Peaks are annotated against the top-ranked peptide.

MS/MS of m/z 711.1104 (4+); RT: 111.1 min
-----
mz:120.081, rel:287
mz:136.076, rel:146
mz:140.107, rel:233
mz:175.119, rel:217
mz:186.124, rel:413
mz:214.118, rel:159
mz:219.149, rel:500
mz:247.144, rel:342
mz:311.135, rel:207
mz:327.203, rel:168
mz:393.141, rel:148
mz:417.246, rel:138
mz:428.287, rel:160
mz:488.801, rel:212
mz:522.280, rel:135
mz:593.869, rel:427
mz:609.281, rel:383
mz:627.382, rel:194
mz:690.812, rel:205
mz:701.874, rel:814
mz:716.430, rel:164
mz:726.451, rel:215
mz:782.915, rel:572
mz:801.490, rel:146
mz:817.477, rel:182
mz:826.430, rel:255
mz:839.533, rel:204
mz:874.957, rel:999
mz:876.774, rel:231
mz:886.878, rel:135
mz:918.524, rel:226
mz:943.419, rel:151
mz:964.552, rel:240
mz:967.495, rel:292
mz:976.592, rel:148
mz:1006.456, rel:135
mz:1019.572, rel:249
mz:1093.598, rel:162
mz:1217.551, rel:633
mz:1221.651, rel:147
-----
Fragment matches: nothing assigned
Proposed sequence: not identified

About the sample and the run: Species listed for the study: Escherichia coli and Homo sapiens. The sample was digested using trypsin. Which instrument and fragmentation? Orbitrap Eclipse and HCD.